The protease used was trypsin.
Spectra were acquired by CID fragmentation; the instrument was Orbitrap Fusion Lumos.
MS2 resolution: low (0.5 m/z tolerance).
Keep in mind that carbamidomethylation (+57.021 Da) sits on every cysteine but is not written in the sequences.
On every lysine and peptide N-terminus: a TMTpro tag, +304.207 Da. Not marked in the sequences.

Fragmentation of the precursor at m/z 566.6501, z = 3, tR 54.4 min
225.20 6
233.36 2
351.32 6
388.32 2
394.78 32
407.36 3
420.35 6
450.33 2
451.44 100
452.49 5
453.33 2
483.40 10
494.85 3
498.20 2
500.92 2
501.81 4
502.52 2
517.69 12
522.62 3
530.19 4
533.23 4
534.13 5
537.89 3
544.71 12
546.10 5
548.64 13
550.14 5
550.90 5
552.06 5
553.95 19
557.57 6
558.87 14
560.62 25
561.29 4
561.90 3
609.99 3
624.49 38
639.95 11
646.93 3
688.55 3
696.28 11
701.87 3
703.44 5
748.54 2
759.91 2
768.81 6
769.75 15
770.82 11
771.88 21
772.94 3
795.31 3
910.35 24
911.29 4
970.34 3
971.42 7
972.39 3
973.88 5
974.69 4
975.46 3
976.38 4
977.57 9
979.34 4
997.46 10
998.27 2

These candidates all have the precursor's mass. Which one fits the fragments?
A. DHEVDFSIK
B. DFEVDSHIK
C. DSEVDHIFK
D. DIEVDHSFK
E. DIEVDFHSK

B
b and y ions matched to peaks: 6 for A, 12 for B, 5 for C, 6 for D and 6 for E.

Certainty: strong, 95%
Assigned peaks:
m/z 394.78: y4++
m/z 420.35: b1
m/z 451.44: y1
m/z 501.81: y6++
m/z 558.87: b7-H2O++
m/z 560.62: precursor-H2O+++
m/z 624.49: b8++
m/z 639.95: y8++
m/z 696.28: b3
m/z 795.31: b4
m/z 910.35: b5
m/z 911.29: b5 isotope
m/z 997.46: b6
m/z 998.27: b6 isotope